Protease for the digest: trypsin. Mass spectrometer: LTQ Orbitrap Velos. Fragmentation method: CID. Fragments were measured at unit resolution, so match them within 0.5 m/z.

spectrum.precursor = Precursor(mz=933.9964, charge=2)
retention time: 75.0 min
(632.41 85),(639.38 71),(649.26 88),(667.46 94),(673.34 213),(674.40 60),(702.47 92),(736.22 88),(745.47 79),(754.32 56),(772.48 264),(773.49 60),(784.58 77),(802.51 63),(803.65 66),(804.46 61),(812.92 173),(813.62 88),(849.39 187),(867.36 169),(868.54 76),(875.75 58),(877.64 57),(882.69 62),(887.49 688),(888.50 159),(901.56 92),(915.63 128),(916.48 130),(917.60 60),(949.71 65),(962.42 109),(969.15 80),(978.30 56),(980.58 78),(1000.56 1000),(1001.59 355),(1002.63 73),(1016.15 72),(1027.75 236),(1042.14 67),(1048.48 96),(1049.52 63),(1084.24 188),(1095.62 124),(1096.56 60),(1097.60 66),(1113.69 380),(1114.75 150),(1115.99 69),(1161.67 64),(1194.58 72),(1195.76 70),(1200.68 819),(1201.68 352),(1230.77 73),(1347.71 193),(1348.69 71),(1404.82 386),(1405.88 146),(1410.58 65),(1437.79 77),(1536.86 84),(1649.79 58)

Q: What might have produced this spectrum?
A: {"LEGYGFSILDVQDVLAK": "99%"}

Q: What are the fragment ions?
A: {"a6": 639.38, "b6-18": 649.26, "b6": 667.46, "y6": 673.34, "b7-18": 736.22, "b7": 754.32, "y7": 772.48, "y7 isotope": 773.49, "y14(2+)": 784.58, "y15(2+)": 812.92, "b8-18": 849.39, "b8": 867.36, "b8 isotope": 868.54, "y16(2+)": 877.64, "y8": 887.49, "y8 isotope": 888.50, "b9-18": 962.42, "b9": 980.58, "y9": 1000.56, "y9 isotope": 1001.59, "b10 or y10-18": 1095.62, "y10": 1113.69, "y10 isotope": 1114.75, "b11": 1194.58, "y11": 1200.68, "y11 isotope": 1201.68, "y12": 1347.71, "y12 isotope": 1348.69, "y13": 1404.82, "y13 isotope": 1405.88, "b13": 1437.79, "b14": 1536.86, "b15": 1649.79}